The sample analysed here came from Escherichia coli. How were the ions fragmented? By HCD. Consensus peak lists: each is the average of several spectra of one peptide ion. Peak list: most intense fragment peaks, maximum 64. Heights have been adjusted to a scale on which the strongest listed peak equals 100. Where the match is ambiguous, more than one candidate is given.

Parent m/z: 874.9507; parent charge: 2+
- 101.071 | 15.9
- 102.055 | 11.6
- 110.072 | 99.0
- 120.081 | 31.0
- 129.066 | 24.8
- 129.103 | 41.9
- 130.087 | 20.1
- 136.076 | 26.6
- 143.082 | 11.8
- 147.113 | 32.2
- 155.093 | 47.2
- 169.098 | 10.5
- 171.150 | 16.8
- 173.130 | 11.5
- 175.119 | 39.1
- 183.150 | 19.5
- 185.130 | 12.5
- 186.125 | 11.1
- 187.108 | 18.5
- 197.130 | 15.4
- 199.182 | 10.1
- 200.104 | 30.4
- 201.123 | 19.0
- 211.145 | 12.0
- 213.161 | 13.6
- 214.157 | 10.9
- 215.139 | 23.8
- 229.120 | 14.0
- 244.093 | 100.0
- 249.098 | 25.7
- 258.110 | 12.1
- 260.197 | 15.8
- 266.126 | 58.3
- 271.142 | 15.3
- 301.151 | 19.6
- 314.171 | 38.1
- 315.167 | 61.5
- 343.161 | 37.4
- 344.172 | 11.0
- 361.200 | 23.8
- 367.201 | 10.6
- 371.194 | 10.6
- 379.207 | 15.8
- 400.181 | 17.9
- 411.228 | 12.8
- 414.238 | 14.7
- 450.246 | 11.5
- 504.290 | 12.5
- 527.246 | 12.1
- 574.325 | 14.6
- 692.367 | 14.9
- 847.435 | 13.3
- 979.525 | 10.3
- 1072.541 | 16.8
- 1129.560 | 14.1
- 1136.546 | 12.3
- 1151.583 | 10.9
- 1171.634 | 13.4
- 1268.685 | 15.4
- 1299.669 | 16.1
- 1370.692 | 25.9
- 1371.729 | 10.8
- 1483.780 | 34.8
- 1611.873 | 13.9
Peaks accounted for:
y1	147.113
y5	527.246
y10	1072.541
y11	1129.560
y13	1299.669
y14	1370.692
y15	1483.780
y16	1611.873
b2	266.126
b3	379.207
b4	450.246
y1-H2O	129.103
y1-NH3	130.087
b2-NH3	249.098
b3-H2O	361.200
int LGDG	343.161
immonium Q	101.071
immonium H	110.072
immonium F	120.081
Best hit: HQIAAVGLFLGDGDSVK with a sodium ion in place of a proton (+21.982 Da) (unlocalised) [high]
From protein: Acetylglutamate kinase (argB, P0A6C8)
Position in protein: 95-111